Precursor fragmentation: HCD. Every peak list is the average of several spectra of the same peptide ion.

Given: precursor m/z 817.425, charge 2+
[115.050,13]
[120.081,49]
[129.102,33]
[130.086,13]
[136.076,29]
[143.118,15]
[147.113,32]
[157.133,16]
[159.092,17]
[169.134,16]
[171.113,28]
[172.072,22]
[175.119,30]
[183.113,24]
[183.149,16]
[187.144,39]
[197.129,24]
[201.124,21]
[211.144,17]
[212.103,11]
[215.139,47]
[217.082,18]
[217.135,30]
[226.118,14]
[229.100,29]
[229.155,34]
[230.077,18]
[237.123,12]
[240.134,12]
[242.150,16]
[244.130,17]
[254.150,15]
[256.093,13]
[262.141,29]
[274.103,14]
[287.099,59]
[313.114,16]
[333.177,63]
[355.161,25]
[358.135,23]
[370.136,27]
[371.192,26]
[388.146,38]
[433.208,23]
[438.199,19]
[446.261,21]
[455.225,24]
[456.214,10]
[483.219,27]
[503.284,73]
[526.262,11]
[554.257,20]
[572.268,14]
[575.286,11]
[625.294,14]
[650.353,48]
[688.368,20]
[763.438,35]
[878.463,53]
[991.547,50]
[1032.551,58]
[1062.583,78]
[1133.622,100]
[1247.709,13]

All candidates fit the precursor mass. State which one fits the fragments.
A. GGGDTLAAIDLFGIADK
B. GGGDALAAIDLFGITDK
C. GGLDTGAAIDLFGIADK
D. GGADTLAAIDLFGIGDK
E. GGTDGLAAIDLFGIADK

Answer: A

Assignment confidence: 0.99
Fragment matches: 115.050 -> b(2), 120.081 -> immonium F, 129.102 -> y(1)-H2O, 130.086 -> y(1)-NH3, 143.118 -> GI-CO internal, 147.113 -> y(1), 171.113 -> GI internal, 172.072 -> b(3), 187.144 -> TL-CO internal, 197.129 -> TL-H2O internal, 215.139 -> TL internal, 217.082 -> DT internal, 230.077 -> GGD internal, 242.150 -> GIA internal, 244.130 -> y(2)-H2O, 256.093 -> GDT-H2O internal, 262.141 -> y(2), 274.103 -> GDT internal, 287.099 -> b(4), 333.177 -> y(3), 370.136 -> b(5)-H2O, 371.192 -> AAID internal, 388.146 -> b(5), 433.208 -> DLFG internal, 446.261 -> y(4), 483.219 -> b(6)-H2O, 503.284 -> y(5), 554.257 -> b(7)-H2O, 572.268 -> b(7), 625.294 -> b(8)-H2O, 650.353 -> y(6), 763.438 -> y(7), 878.463 -> y(8), 991.547 -> y(9), 1062.583 -> y(10), 1133.622 -> y(11)